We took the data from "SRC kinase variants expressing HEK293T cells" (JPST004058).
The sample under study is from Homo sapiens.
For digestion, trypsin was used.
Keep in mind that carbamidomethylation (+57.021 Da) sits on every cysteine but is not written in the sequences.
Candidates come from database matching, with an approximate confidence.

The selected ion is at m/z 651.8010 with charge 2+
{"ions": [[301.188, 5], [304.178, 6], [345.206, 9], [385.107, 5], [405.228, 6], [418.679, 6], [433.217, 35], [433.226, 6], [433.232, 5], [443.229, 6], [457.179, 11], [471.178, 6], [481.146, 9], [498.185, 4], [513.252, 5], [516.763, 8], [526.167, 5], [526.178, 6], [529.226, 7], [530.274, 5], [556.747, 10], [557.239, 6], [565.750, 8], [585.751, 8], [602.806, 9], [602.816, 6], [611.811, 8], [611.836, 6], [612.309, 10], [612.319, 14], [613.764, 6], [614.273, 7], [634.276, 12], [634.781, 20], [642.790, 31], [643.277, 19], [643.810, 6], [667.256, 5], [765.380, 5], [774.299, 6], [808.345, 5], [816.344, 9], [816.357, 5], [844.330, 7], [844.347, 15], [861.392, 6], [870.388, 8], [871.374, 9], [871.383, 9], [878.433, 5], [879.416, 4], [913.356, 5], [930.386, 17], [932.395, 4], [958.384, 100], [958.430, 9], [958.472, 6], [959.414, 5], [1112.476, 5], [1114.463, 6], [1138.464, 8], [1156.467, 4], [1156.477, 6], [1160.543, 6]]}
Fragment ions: 304.178 b2+, 345.206 y3+, 405.228 a3+, 433.217 b3+, 471.178 b7-NH3++, 513.252 b4-NH3+, 530.274 b4+, 602.806 precursor-H3PO4++, 642.790 precursor-H2O++, 643.277 precursor-NH3++, 816.344 a6+, 844.347 b6+, 870.388 y7+, 930.386 a7+, 958.384 b7+, 1138.464 b9-H2O+, 1156.477 b9+
Plausible peptides:
#1 RFEPY(ph)ANPTK, highly likely
Modifications: phosphorylation on Y5; Monoisotopic mass: 1301.5806 Da; Error: +5.3 ppm; Share of listed intensity explained: 47%; Protein: Heterogeneous nuclear ribonucleoprotein M (HNRNPM, P52272); Position in protein: 60-69; Taxon: Homo sapiens; Precursor neutral mass: 1301.587 Da; Peptide ends: one end was not made by the enzyme; Order taken from the database: R1-F2, Y5-A6, P8-T9